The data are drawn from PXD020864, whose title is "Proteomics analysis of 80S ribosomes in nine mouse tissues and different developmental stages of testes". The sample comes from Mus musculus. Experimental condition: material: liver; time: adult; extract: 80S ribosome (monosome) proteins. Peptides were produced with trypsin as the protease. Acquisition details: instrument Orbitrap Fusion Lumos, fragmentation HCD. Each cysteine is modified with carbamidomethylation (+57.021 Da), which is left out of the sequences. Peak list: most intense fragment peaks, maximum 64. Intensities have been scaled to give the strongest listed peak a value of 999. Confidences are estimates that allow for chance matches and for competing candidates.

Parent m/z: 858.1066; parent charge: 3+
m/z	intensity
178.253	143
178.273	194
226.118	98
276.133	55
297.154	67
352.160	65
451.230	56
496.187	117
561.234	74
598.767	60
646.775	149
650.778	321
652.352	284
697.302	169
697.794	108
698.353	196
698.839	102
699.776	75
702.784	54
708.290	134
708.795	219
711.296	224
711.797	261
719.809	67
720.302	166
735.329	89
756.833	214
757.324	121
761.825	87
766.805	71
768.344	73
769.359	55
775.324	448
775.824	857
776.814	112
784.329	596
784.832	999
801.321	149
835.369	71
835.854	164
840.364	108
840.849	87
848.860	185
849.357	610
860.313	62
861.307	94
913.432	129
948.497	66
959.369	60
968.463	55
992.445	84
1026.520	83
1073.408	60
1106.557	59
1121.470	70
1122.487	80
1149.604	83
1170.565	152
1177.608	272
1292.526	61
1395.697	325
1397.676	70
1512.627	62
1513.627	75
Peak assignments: none made
Putative peptide: not identified
Precursor neutral mass: 2571.298 Da